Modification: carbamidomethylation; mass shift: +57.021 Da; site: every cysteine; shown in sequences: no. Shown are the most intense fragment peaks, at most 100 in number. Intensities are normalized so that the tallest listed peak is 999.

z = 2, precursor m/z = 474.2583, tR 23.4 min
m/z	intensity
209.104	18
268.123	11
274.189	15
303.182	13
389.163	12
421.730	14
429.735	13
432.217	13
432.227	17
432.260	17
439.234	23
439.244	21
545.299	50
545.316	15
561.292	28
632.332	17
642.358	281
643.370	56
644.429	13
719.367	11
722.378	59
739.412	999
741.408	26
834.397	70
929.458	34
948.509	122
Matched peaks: 303.182 = y2 +QR; 432.217 = y3 +E; 545.299 = y4 +L; 642.358 = y5 +P; 739.412 = y6 +P; 209.104 = b2 +AH; 722.378 = y6-17; 429.735 = y7-18(2+)
Peptide: AHPPLEQR
Confidence: near certain
Also possible: none found
Formula: C41H66N14O12
Theoretical neutral mass: 946.4985 Da
Explained intensity: 73%
Bond coverage: 5 of 7
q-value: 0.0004
Neutral mass: 946.502 Da

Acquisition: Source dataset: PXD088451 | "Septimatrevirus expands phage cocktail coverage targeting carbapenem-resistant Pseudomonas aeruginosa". Proteins extracted in SDT buffer at 95°C, FASP digestion with trypsin, peptides extracted with formic acid/acetonitrile into PEG-preloaded vials; nanoLC (RSLC, 2-column, 108 min) DDA on timsTOF HT. The digesting enzyme was trypsin. The instrument used was timsTOF HT.